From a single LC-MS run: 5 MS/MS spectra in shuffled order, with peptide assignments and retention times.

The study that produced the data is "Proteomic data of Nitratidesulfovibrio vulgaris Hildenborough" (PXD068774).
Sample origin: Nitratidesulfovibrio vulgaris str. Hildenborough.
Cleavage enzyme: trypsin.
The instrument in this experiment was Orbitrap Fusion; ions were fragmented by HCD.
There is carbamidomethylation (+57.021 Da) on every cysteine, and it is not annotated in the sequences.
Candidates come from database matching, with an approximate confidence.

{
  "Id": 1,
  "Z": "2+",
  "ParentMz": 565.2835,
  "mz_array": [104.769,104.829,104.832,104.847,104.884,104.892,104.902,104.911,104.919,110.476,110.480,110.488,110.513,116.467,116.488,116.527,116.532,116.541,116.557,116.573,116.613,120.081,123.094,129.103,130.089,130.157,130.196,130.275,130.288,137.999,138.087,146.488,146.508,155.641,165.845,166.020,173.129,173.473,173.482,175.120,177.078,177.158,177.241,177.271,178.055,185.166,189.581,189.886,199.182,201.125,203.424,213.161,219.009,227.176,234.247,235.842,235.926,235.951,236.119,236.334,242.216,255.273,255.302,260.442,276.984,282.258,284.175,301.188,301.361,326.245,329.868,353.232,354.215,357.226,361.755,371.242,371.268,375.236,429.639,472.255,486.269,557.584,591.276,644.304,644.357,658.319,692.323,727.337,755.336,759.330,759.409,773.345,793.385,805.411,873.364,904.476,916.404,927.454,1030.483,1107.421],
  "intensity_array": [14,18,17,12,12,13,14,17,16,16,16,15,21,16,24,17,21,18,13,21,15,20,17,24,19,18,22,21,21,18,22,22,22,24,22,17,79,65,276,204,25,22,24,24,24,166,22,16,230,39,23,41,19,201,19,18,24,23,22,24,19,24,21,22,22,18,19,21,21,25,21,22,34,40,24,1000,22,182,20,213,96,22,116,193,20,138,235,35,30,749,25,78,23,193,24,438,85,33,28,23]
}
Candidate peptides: {"SLRN[Deamidated]GDDPVR": "99%"}
Fragment annotation: a2 (173.129), y1 (175.120), b2 (201.125), y3-H2O (353.232), y3-NH3 (354.215), b3 (357.226), y3 (371.242), b4 (472.255), y4 (486.269), b6 (644.304), y6 (658.319), y7-H2O (755.336), b7 (759.330), y7 (773.345)
Retention time: 39.4 min

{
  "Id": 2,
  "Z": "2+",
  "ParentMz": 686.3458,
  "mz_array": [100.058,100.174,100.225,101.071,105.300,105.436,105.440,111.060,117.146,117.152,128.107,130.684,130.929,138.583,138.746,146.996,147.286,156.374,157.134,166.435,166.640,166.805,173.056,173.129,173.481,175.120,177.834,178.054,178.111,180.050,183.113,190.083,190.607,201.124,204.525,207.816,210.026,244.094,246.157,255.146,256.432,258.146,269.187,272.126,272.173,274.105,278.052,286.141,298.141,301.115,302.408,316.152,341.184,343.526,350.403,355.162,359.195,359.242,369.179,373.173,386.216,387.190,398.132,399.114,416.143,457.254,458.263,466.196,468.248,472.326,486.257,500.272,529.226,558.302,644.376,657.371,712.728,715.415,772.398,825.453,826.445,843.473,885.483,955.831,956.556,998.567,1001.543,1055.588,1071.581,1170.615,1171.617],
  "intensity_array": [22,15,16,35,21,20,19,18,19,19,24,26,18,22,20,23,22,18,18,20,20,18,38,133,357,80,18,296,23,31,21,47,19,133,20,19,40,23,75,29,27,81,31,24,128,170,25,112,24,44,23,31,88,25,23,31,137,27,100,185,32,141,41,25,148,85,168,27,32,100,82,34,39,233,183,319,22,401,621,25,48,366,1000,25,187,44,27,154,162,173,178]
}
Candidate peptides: {"N[Deamidated]GQDLQAGDIIAR": "98%"}
Fragment annotation: immonium Q (101.071), b2 (173.056), y1 (175.120), int. AGD (244.094), y2 (246.157), int. GDI (286.141), b3 (301.115), y3 (359.242), b4-H2O (398.132), b4-NH3 (399.114), b4 (416.143), y4 (472.326), b5 (529.226), y6 (644.376), y7 (715.415), y8-H2O (825.453), y8-NH3 (826.445), y8 (843.473), y9 (956.556), y10 (1071.581)
Retention time: 45.6 min

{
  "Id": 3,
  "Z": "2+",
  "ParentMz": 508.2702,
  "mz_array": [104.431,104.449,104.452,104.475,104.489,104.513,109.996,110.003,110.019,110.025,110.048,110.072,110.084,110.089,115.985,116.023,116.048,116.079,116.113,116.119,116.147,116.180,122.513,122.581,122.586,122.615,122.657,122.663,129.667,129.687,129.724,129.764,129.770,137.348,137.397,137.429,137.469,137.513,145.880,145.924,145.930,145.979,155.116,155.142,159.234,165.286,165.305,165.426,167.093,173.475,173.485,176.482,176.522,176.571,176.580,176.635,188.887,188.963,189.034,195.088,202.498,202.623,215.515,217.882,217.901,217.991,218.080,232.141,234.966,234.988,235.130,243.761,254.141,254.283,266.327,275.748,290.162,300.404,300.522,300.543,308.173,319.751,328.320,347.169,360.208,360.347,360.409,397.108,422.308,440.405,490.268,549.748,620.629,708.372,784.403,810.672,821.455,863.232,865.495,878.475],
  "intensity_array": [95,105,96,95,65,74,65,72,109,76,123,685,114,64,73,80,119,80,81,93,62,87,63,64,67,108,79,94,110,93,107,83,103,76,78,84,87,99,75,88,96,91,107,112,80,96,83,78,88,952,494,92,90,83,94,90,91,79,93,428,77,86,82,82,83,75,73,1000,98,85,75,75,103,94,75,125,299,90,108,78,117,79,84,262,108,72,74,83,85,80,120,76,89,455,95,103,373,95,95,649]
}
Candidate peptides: {"HGIFTLN[Deamidated]GR": "98%"}
Fragment annotation: immonium H (110.072), a2 (167.093), b2 (195.088), y2 (232.141), b3-H2O (290.162), b3 (308.173), y3 (347.169), y6 (708.372), b7 (784.403), y7 (821.455), y8 (878.475)
Retention time: 106.0 min

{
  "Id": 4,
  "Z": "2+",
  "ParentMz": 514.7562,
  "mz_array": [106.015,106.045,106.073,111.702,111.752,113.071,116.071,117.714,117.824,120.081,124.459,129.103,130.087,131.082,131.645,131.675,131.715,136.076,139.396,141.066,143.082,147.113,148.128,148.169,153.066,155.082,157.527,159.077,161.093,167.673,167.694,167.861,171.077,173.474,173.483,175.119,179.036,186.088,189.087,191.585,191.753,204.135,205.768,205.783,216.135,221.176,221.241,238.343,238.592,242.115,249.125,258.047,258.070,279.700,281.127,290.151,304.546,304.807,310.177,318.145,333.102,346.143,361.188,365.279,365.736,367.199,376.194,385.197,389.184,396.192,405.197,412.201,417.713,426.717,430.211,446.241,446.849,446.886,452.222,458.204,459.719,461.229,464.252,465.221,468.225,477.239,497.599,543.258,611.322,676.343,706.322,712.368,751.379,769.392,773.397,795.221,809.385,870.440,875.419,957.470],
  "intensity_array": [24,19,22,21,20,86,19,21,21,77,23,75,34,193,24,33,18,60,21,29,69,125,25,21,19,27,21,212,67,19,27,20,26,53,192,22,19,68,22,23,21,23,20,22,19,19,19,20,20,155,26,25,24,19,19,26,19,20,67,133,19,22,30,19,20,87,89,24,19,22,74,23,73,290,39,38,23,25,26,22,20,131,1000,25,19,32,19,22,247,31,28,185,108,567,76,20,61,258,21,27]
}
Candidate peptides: {"ASTGTFPGYK": "99%"}
Fragment annotation: immonium F (120.081), y1-H2O (129.103), y1-NH3 (130.087), a2 (131.082), immonium Y (136.076), b2-H2O (141.066), y1 (147.113), int. PG (155.082), b2 (159.077), int. ST-CO (161.093), int. ST-H2O (171.077), int. ST (189.087), b3-H2O (242.115), int. TF (249.125), y2 (310.177), int. PGY (318.145), y3 (367.199), y7-H2O 2+ (376.194), y7 2+ (385.197), y8-H2O 2+ (426.717), y4-H2O (446.241), y4 (464.252), y5 (611.322), y6 (712.368), y7-H2O (751.379), y7 (769.392), y8 (870.440), y9 (957.470)
Retention time: 29.4 min

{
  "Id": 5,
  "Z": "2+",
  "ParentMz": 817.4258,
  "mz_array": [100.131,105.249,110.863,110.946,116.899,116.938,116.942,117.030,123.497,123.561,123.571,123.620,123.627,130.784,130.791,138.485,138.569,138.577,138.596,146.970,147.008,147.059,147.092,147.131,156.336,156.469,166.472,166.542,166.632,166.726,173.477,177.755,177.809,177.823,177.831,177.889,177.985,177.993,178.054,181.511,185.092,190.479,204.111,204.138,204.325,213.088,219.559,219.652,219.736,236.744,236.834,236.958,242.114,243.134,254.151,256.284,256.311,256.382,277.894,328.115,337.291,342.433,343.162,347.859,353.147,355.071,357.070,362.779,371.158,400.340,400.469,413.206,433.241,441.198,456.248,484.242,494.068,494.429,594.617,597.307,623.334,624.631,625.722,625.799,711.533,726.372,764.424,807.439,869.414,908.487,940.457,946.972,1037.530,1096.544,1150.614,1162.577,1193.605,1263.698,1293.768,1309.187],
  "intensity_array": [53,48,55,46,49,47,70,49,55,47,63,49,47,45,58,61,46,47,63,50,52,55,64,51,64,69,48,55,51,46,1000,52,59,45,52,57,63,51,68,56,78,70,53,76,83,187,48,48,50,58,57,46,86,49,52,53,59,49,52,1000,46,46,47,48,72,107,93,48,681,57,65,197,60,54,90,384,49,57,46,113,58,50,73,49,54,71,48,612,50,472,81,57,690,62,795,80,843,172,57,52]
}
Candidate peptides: {"PSGEIIETPITSSFR": "99%"}
Fragment annotation: b2 (185.092), b3 (242.114), a4 (343.162), b4-H2O (353.147), b4 (371.158), a5 (456.248), b5 (484.242), y5 (597.307), b7 (726.372), y7 (807.439), y8 (908.487), y9 (1037.530), y10 (1150.614), y11 (1263.698)
Retention time: 73.1 min